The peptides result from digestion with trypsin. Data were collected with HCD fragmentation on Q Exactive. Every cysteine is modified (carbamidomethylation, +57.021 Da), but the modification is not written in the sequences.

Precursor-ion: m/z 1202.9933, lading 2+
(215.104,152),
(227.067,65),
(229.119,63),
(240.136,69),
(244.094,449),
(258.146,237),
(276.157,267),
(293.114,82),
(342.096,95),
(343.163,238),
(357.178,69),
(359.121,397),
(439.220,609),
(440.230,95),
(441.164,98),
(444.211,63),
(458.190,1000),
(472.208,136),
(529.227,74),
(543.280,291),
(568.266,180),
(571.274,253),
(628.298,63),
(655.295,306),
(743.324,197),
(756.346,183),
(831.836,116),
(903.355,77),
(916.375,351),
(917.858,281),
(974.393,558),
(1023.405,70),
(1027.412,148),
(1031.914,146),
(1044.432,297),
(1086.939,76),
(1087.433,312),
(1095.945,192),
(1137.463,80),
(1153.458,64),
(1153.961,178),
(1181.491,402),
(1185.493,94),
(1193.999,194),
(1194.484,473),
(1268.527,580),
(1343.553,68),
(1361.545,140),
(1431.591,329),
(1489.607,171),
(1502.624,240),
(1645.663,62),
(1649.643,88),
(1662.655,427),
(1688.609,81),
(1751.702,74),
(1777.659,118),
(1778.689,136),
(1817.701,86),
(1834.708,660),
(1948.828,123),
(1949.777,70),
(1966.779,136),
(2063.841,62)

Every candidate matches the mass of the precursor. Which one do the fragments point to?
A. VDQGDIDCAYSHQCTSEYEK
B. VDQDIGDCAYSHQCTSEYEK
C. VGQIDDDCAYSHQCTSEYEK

B fits best. The counts of b and y ions that match are 28 for A, 31 for B and 24 for C.

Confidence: 0.99
Annotation:
| m/z | ion |
|---|---|
| 458.190 | b4 |
| 1834.708 | y15 |
| 439.220 | y3 |
| 1268.527 | y10 |
| 974.393 | b9 |
| 1194.484 | prec-NH3^2 |
| 244.094 | internal-DQ |
| 1662.655 | y13 |
| 1181.491 | y9 |
| 359.121 | internal-DQD |
| 916.375 | y7 |
| 1431.591 | y11 |
| 1087.433 | y18-NH3^2 |
| 655.295 | y5 |
| 1044.432 | y8 |
| 543.280 | a5 |
| 917.858 | y15^2 |
| 276.157 | y2 |
| 571.274 | b5 |
| 1502.624 | y12 |
| 343.163 | b3 |
| 258.146 | y2-H2O |
| 743.324 | b7 |
| 1095.945 | y18^2 |
| 756.346 | y6 |
| 568.266 | y4 |
| 1489.607 | b13 |
| 215.104 | b2 |
| 1027.412 | y8-NH3 |
| 1031.914 | y17^2 |
| 1361.545 | b12 |
| 1966.779 | b17 |
| 472.208 | internal-DQDI |
| 831.836 | y13^2 |
| 441.164 | b4-NH3 |
| 1649.643 | b14 |
| 293.114 | internal-EY |
| 1137.463 | b10 |
| 903.355 | b8 |
| 1086.939 | y18-H2O^2 |
| 1023.405 | y17-NH3^2 |
| 357.178 | internal-QDI |
| 1153.458 | y19^2 |
| 628.298 | b6 |
| 229.119 | internal-DI |